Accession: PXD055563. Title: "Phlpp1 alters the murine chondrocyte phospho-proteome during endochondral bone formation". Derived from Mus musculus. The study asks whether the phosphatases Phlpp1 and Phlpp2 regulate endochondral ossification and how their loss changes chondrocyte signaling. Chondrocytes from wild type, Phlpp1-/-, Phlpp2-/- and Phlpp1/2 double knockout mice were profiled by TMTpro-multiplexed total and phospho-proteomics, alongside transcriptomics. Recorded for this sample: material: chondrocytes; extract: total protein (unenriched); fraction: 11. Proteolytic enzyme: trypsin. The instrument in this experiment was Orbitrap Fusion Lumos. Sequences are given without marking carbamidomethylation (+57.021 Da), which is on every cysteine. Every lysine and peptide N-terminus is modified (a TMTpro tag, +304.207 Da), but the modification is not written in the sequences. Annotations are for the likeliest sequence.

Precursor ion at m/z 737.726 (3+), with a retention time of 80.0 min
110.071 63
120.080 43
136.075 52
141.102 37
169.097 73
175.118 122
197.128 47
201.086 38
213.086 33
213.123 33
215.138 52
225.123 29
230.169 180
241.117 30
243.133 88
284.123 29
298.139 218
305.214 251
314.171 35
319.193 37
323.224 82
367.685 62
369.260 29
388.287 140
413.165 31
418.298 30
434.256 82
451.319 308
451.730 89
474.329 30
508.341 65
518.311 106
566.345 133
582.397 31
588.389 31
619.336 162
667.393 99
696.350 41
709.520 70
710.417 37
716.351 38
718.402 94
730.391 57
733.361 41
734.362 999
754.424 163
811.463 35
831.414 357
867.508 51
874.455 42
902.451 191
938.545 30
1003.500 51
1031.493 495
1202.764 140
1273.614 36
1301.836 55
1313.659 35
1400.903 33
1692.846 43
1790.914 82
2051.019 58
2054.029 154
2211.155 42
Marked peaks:
| m/z | ion |
|---|---|
| 141.102 | internal PA-CO |
| 169.097 | internal PA |
| 201.086 | internal AE |
| 213.086 | internal DP |
| 215.138 | internal EL-CO |
| 225.123 | internal EL-H2O |
| 243.133 | internal EL |
| 284.123 | internal DPA |
| 298.139 | internal PAE |
| 305.214 | whole tag |
| 314.171 | internal AEL |
| 413.165 | internal DPAE |
| 434.256 | b1 |
| 451.319 | y1 |
| 566.345 | y2 |
| 619.336 | b3 |
| 667.393 | y3 |
| 716.351 | b4-H2O |
| 734.362 | b4 |
| 754.424 | y4 |
| 831.414 | b5 |
| 867.508 | y5 |
| 874.455 | a6 |
| 902.451 | b6 |
| 938.545 | y6 |
| 1003.500 | a7 |
| 1031.493 | b7 |
| 1273.614 | b9 |
| 2211.155 | prec |
Putative IDs:
1. EGQDPAELEALSTDK: high
Explained intensity: 65%
Bonds covered: 12 of 14
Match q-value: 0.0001
Neutral mass: 2210.156 Da